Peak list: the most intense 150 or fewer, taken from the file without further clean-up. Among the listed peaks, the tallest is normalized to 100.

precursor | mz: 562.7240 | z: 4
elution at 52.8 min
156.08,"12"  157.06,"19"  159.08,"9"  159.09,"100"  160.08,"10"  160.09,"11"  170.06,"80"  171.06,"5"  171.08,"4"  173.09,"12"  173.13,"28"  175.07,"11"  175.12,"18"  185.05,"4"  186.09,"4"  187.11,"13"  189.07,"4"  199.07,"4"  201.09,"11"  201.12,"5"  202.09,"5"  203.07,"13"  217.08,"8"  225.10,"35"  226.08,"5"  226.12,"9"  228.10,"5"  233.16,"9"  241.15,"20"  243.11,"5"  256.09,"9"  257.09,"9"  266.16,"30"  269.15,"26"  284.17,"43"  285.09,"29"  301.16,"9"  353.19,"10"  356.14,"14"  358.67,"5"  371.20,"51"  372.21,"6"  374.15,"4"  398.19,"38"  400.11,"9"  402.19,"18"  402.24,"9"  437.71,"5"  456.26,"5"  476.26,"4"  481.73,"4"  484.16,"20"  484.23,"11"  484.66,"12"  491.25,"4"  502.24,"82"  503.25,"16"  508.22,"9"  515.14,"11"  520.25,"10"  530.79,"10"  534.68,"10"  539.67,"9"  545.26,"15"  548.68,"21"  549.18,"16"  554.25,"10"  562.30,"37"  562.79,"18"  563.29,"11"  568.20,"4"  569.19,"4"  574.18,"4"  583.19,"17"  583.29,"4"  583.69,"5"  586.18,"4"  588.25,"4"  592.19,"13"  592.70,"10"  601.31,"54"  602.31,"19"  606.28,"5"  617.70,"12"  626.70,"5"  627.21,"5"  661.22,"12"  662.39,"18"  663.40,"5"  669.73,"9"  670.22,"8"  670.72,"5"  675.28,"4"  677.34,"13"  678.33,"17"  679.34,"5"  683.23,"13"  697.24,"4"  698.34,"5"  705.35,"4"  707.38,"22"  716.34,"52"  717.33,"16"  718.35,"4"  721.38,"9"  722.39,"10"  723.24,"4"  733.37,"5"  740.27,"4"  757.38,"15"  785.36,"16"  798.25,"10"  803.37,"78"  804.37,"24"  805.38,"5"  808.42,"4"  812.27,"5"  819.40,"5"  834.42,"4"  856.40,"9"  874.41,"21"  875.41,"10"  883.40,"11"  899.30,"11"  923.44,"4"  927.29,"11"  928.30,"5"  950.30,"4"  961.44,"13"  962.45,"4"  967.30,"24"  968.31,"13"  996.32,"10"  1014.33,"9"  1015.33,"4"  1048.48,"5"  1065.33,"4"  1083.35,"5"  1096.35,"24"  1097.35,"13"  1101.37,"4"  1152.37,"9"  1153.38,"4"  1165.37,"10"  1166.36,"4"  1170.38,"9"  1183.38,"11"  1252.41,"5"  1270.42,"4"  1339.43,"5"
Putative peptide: WDDDAHEDESSSASDVMSHK
Est. probability: 0.90
PTMs: none | Calculated mass: 2246.8658 Da | Error: +0.5 ppm | Intensity explained: 36% | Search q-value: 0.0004 | Source protein: Rab11 family-interacting protein 1 (Rab11fip1, Q9D620) | Species: Mus musculus | Measured neutral mass: 2246.867 Da
Assignments:
m/z 159.09: Imm-W
m/z 160.09: Imm-W M+1
m/z 243.11: y4-NH3^2+
m/z 266.16: y2-H2O
m/z 284.17: y2
m/z 301.16: y5^2+
m/z 353.19: y3-H2O
m/z 356.14: int. MSH
m/z 358.67: y6^2+
m/z 371.20: y3
m/z 372.21: y3 M+1
m/z 402.19: y7^2+
m/z 437.71: y8^2+
m/z 484.23: y4-H2O
m/z 502.24: y4
m/z 503.25: y4 M+1
m/z 601.31: y5
m/z 602.31: y5 M+1
m/z 716.34: y6
m/z 740.27: b6
m/z 785.36: y7-H2O
m/z 803.37: y7
m/z 804.37: y7 M+1
m/z 805.38: y7 M+2
m/z 856.40: y8-H2O
m/z 874.41: y8
m/z 875.41: y8 M+1
m/z 961.44: y9
m/z 962.45: y9 M+1

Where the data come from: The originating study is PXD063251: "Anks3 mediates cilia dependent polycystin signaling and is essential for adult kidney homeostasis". The sample under study is from Mus musculus. Recorded for this sample: strain: Pkd1 flox/flox; Pax8rtTA; TetOCre; material: primary kidney cell culture; extract: anti-Anks3 immunoprecipitate, 75 kDa gel band. Protein digestion was performed with trypsin. Spectra from Q Exactive Plus.